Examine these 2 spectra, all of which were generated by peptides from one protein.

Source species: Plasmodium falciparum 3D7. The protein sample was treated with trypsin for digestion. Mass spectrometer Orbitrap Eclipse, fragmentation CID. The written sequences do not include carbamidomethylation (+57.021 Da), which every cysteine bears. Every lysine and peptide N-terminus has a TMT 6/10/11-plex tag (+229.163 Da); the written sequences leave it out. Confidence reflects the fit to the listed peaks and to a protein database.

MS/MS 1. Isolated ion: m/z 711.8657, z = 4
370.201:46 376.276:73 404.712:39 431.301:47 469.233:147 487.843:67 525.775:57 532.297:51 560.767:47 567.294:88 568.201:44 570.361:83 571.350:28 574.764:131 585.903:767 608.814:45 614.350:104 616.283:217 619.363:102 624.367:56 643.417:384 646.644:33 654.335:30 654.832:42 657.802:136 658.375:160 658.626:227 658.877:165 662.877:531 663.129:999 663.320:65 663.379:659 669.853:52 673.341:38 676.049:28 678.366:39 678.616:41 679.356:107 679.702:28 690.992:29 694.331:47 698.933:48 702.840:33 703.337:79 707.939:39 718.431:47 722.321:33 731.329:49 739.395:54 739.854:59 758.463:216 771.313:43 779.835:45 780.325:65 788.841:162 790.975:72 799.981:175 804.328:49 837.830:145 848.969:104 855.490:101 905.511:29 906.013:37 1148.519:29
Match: GHTVDS(+79.97)ELT(+79.97)TEDPVIQKK, 98%
Peaks accounted for: b5 2+ at 370.201, y1 at 376.276, b6-H3PO4 2+ at 404.712, y3 2+ at 431.301, b7-H3PO4 2+ at 469.233, y4 2+ at 487.843, b8-H3PO4 2+ at 525.775, b8 2+ at 574.764, y6 2+ at 585.903, b9-H3PO4 2+ at 616.283, b4 at 624.367, y7 2+ at 643.417, y8-H2O 2+ at 698.933, y8 2+ at 707.939, b11-H3PO4 2+ at 731.329, b5 at 739.395, y9 2+ at 758.463, b11-H2O 2+ at 771.313, b12-H3PO4 2+ at 788.841, y10-H3PO4 2+ at 799.981, b12 2+ at 837.830, y10 2+ at 848.969, y11 2+ at 905.511, y11 2+ M+1 at 906.013, b8 at 1148.519

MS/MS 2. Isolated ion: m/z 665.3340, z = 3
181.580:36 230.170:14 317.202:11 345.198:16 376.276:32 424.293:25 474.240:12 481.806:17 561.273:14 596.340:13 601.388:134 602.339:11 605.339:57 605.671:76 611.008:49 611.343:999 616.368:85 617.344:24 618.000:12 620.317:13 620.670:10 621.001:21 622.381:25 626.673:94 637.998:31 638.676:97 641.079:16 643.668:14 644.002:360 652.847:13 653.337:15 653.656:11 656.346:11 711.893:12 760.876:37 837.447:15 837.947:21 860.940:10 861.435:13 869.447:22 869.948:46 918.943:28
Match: DESNTGNKM(+15.99)S(+79.97)K, 95%
Peaks accounted for: intact tag at 230.170, a1 at 317.202, b1 at 345.198, y1 at 376.276, b2 at 474.240, b3 at 561.273, p-CH4SO 3+ at 644.002, b8 2+ at 652.847, y9-H3PO4 2+ at 711.893, y9 2+ at 760.876

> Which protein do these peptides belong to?
Uncharacterized protein (PF3D7_0108300, Q8I259).